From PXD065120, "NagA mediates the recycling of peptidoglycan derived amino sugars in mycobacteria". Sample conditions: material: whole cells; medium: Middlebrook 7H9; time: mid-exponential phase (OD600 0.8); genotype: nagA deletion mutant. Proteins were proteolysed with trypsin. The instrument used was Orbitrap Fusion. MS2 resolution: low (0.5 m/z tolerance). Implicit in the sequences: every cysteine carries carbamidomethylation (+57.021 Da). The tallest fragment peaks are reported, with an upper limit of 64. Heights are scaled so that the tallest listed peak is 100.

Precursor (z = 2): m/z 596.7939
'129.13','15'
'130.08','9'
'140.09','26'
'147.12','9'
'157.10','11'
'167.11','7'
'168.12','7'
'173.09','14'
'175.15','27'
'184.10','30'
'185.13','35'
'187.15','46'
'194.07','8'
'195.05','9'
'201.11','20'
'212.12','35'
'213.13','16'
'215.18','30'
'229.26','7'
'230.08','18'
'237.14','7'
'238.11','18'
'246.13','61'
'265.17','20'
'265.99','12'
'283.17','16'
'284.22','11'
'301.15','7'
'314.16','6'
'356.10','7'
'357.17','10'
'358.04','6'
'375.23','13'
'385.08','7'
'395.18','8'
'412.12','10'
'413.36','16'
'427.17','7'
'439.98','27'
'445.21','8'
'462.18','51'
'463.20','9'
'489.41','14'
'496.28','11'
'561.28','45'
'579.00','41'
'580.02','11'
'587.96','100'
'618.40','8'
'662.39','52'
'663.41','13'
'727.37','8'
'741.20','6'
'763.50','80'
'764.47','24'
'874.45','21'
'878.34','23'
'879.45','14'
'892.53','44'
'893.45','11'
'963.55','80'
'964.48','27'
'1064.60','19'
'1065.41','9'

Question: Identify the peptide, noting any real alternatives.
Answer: QTAETTVSEAR
How sure: 0.99
Close rivals: n/a

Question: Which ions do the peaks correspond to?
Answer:
| m/z | ion |
|---|---|
| 157.10 | y(1)-H2O |
| 175.15 | y(1) |
| 212.12 | b(2)-H2O |
| 229.26 | y(2)-NH3 |
| 230.08 | b(2) |
| 246.13 | y(2) |
| 283.17 | b(3)-H2O |
| 301.15 | b(3) |
| 357.17 | y(3)-H2O |
| 375.23 | y(3) |
| 412.12 | b(4)-H2O |
| 413.36 | b(4)-NH3 |
| 445.21 | y(4)-NH3 |
| 462.18 | y(4) |
| 463.20 | y(4) isotope |
| 561.28 | y(5) |
| 587.96 | parent-H2O 2+ |
| 662.39 | y(6) |
| 663.41 | y(6) isotope |
| 763.50 | y(7) |
| 764.47 | y(7) isotope |
| 874.45 | y(8)-H2O |
| 892.53 | y(8) |
| 893.45 | y(8) isotope |
| 963.55 | y(9) |
| 964.48 | y(9) isotope |
| 1064.60 | y(10) |
| 1065.41 | y(10) isotope |

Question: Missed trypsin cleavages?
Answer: It has none.

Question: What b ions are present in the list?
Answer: b2 and b3.

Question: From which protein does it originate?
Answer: Cell wall synthesis protein Wag31 (wag31, A0R006), residues 155 to 165.